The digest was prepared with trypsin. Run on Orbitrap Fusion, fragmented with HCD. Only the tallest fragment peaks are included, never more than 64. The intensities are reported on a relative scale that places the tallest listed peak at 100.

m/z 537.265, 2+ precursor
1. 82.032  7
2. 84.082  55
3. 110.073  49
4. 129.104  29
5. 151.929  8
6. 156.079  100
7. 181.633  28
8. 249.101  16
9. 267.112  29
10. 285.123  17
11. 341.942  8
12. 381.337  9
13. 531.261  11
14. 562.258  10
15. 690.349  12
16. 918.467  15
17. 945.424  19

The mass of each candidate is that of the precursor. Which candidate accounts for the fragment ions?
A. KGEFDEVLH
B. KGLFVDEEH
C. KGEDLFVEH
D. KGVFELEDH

C; KGEDLFVEH. b and y ions matched to peaks: 3 for A, 4 for B, 6 for C and 3 for D.

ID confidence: 0.99
Peak identities: 156.079 = y1, 84.082 = K-NH3 immonium, 110.073 = H immonium, 267.112 = y2-H2O, 945.424 = y8, 285.123 = y2, 918.467 = b8, 690.349 = b6, 531.261 = y4